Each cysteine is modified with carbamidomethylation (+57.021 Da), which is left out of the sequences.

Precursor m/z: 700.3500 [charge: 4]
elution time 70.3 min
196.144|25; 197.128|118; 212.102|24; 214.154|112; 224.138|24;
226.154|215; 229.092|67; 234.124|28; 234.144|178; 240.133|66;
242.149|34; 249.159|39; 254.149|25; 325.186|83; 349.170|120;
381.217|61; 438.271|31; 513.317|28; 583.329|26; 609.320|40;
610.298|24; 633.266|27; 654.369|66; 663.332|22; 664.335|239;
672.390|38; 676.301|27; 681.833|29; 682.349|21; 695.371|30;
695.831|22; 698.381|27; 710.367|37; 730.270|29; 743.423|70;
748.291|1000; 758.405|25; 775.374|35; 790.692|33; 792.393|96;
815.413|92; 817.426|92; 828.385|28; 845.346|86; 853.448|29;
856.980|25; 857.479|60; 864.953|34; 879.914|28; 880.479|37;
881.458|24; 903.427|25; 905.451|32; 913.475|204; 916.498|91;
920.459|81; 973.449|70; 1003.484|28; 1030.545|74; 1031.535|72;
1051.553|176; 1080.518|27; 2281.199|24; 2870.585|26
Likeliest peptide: TMREDDPKPVGALAGHQDGITFIDSK
Reliability: 90%
PTMs: none
Theoretical neutral mass: 2797.3705 Da
Matched intensity: 52%
Backbone bonds with an ion: 11 of 25
Taxon: Homo sapiens
Peak assignments: 197.128 internal PV, 226.154 internal PK, 234.144 y(2), 242.149 internal GAL, 254.149 internal PVG, 325.186 internal PVGA, 349.170 y(3), 438.271 internal PVGAL, 609.320 y(5), 633.266 b(5), 710.367 y(6), 730.270 b(6)-H2O, 748.291 b(6), 815.413 y(16)++, 845.346 b(7), 864.953 y(17)++, 880.479 y(8), 913.475 y(18)++, 973.449 b(8)

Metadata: Source organism: Homo sapiens. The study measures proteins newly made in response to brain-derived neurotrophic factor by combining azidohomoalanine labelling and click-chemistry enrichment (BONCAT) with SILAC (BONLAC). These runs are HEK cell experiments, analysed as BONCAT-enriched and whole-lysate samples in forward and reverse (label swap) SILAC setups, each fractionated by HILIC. The sample: material: cultured cells; fraction: HILIC fraction 13. The protein sample was treated with trypsin for digestion. Precursors were fragmented using HCD.